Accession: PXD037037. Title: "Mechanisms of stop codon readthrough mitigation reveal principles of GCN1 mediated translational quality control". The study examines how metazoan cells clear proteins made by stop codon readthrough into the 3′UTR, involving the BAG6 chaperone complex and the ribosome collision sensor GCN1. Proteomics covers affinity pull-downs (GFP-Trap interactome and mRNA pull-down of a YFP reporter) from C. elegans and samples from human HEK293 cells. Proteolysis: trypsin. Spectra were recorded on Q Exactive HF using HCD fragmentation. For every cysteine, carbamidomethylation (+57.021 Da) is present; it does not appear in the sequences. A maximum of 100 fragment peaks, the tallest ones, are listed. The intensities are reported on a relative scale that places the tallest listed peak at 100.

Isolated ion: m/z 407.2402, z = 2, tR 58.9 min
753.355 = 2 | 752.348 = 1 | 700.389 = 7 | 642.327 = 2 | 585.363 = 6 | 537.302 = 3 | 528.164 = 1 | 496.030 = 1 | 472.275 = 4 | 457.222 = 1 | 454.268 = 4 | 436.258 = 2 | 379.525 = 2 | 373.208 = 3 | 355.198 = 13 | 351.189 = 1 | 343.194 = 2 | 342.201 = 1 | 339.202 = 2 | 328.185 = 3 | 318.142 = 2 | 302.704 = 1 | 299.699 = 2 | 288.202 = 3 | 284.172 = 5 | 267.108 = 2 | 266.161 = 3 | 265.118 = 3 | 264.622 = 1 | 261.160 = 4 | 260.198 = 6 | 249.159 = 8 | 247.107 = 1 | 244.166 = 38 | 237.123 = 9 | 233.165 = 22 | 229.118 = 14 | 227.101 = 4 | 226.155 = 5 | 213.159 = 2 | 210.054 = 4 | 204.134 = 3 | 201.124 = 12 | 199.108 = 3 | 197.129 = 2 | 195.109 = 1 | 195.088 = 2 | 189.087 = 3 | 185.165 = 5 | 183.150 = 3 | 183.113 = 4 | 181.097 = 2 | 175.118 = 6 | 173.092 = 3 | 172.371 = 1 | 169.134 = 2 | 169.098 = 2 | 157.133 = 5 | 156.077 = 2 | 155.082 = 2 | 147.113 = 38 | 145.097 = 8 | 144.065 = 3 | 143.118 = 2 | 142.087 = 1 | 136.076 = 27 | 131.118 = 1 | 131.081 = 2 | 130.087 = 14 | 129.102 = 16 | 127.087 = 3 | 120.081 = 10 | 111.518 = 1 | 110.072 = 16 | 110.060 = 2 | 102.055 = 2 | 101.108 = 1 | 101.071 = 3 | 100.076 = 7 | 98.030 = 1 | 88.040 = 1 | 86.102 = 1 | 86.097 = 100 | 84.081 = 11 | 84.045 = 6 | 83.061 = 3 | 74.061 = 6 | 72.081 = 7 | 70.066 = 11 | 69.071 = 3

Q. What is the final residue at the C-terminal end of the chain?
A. Lysine, K.

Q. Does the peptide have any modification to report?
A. None.

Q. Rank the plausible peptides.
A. {"IDIVEPK": "near certain"}

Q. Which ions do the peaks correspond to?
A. 70.066: imm. P, 72.081: imm. V, 84.045: imm. E-H2O, 84.081: imm. K-NH3, 86.097: imm. L/I, 88.040: imm. D, 101.108: imm. K, 102.055: imm. E, 129.102: y1-H2O, 130.087: y1-NH3, 147.113: y1, 185.165: int(IV-CO), 199.108: int(EP-CO), 201.124: a2, 213.159: int(IV), 226.155: y2-H2O, 227.101: int(EP), 229.118: b2, 244.166: y2, 328.185: int(DIV), 342.201: b3, 355.198: y3-H2O, 373.208: y3, 454.268: y4-H2O, 472.275: y4, 585.363: y5, 700.389: y6

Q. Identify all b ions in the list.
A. b2 and b3.

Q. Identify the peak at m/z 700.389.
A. The peak at m/z 700.389 belongs to y6, i.e. the last 6 residues (DIVEPK), charge 1+.

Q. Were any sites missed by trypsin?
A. Zero.

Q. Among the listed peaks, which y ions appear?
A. y1, y2, y3, y4, y5 and y6.